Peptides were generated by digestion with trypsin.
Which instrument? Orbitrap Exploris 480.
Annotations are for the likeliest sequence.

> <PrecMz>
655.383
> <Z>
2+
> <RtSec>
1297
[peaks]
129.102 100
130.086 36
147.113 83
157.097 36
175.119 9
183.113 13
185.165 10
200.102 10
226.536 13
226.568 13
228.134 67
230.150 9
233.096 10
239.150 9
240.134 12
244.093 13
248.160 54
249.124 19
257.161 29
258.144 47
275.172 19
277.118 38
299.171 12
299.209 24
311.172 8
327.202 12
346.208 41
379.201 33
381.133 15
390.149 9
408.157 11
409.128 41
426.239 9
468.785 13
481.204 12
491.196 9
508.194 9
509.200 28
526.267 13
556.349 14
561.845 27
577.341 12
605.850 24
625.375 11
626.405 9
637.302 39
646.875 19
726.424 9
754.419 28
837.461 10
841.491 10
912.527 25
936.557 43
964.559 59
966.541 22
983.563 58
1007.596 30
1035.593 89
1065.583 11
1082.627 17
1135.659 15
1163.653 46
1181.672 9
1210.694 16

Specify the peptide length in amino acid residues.
13 residues.

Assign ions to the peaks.
- a2, 129.102
- y1-NH3, 130.086
- y1, 147.113
- b2, 157.097
- AQ internal, 200.102
- b3, 228.134
- y2-H2O, 257.161
- y2-NH3, 258.144
- y2, 275.172
- GAVA internal, 299.171
- a4, 299.209
- b4, 327.202
- y3, 346.208
- b9++, 426.239
- y5, 556.349
- y11++, 577.341
- y12++, 605.850
- b7, 625.375
- precursor-NH3++, 646.875
- a8, 726.424
- b8, 754.419
- y7, 841.491
- y8, 912.527
- a10, 936.557
- b10, 964.559
- y9-NH3, 966.541
- y9, 983.563
- a11, 1007.596
- b11, 1035.593
- y10, 1082.627
- y11-H2O, 1135.659
- b12, 1163.653
- y12, 1210.694

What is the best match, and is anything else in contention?
VGAVAAREPIAQK
ID confidence: 0.99
Runners-up: nothing close

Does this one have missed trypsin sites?
1 missed, following R7.

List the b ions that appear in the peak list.
b2, b3, b4, b7, b8, b9, b10, b11 and b12.

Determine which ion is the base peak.
Ion: a2. m/z: 129.102. Corresponds to the first 2 residues (VG), charge 1+, minus CO.

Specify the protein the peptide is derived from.
Phosphoribosylformylglycinamidine synthase subunit PurQ (purQ, H9UD58), residues 59 to 71.